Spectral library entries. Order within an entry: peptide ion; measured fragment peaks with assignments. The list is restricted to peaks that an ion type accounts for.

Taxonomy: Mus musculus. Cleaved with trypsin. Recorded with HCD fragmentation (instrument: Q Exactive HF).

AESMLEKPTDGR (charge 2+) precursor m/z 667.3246
158.092 7 y1-NH3
173.092 27 a2
175.119 14 y1
201.087 33 b2
232.141 100 y2
270.108 29 b3-H2O
288.119 40 b3
332.163 10 internal SML
337.185 7 y6^2
401.150 7 b4-H2O
419.159 6 b4
458.249 11 y8^2
523.768 8 y9^2
545.269 75 y5
567.287 21 y10^2
673.362 40 y6
784.396 7 y7-H2O
802.405 40 y7
915.486 31 y8
1133.555 10 y10
Certainty: 99%

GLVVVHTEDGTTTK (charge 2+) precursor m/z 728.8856
129.102 16 y1-H2O
130.086 12 y1-NH3
143.118 32 a2
147.113 14 y1
171.113 25 b2
171.149 12 internal VV-CO
199.144 7 internal VV
209.141 3 internal VH-CO
230.151 4 y2-H2O
237.136 11 internal VH
239.115 5 internal HT
248.160 16 y2
270.181 100 b3
336.206 5 internal VVH
341.255 16 a4
349.207 8 y3
369.249 43 b4
468.321 5 b5
483.188 5 internal HTED
486.229 13 y9-H2O^2
495.231 25 y9^2
507.278 22 y5
535.760 7 y10-H2O^2
544.766 7 y10^2
585.292 3 y11-H2O^2
594.307 5 y11^2
605.382 6 b6
622.307 7 y6
643.839 4 y12^2
706.429 4 b7
719.886 4 p-H2O^2
751.345 10 y7
834.392 4 y8-H2O
852.394 31 y8
971.447 11 y9-H2O
989.454 40 y9
1088.522 24 y10
1090.563 5 b11-H2O
1187.588 11 y11
Certainty: 99%